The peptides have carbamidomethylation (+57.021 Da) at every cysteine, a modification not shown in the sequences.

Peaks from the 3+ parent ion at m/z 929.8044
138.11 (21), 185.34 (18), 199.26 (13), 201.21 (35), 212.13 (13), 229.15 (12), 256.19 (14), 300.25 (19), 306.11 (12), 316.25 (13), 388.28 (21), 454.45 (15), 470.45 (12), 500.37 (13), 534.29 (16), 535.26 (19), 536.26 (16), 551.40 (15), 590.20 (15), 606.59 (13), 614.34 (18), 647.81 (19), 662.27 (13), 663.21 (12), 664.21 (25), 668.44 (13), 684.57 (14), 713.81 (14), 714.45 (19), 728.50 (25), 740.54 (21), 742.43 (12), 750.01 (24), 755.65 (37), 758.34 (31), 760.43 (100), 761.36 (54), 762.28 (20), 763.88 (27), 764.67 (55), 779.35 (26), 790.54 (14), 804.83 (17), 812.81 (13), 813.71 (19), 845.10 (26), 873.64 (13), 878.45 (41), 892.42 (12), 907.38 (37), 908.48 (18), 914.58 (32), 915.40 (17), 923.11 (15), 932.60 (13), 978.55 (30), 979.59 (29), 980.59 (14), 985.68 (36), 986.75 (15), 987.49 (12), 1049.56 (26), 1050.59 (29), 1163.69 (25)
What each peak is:
388.28 → y_4
535.26 → y_5
760.43 → y_7
907.38 → y_8
454.45 → y_8 2+
978.55 → y_9
1049.56 → y_10
229.15 → b_2
534.29 → b_4
614.34 → b_10 2+
728.50 → b_12 2+
763.88 → b_13 2+
813.71 → b_14 2+
300.25 → y_3-NH3
742.43 → y_7-H2O
201.21 → a_2
316.25 → a_3
761.36 → y_7 M+1
908.48 → y_8 M+1
ID: EVDW(kyn)TQLDHVIDAVIAAM(ox)PQFAGIK (75%)
Neutral mass: 2786.391 Da

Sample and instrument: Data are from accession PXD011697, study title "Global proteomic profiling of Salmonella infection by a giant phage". The sample: organism: Salmonella enterica serovar Typhimurium; material: cells; medium: M9CA medium with glucose. Proteins were digested with trypsin. The spectra were recorded on Orbitrap Fusion Lumos. Fragments were measured at unit resolution, so match them within 0.5 m/z.